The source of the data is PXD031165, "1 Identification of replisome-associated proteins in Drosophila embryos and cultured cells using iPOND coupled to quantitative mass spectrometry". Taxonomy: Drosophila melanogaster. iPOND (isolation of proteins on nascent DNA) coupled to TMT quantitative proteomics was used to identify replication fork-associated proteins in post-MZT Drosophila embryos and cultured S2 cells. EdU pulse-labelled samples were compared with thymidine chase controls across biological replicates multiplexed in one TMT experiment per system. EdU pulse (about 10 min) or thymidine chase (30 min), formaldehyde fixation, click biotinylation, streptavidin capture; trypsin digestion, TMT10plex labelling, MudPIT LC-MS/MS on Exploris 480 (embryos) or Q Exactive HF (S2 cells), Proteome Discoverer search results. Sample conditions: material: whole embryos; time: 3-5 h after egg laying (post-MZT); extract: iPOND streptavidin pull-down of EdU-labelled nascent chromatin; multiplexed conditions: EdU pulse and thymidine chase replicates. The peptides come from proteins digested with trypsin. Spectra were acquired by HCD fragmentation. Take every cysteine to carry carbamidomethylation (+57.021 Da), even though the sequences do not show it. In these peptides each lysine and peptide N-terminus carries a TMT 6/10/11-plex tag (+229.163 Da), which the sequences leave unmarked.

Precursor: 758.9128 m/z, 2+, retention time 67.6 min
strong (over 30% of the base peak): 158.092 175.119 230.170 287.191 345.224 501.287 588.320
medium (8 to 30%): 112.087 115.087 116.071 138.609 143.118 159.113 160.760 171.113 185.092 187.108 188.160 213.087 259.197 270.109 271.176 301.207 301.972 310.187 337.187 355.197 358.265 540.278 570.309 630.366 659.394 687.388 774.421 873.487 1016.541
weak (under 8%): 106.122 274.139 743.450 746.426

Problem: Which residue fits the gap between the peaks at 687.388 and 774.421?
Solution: The peaks are 87.033 apart, matching serine (S) with residue mass 87.032.

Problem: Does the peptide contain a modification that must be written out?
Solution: No, nothing to report.

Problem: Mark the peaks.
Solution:
mz,ion
112.09,imm R-NH3
143.12,GL-CO internal
158.09,y1-NH3
159.11,SV-CO internal
171.11,GL internal
175.12,y1
185.09,SP internal
187.11,SV internal
213.09,PD internal
230.17,tag ion
259.20,a1
270.11,PDG internal
271.18,y2-NH3
274.14,SVS internal
287.19,b1
345.22,y3
358.27,a2
501.29,b3
540.28,y5-NH3
570.31,b4-H2O
588.32,b4
659.39,a5
687.39,b5
746.43,a6
774.42,b6
873.49,b7
1016.54,y10

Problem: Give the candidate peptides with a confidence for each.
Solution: GVDSVSVSPDGLR (confident, 99%)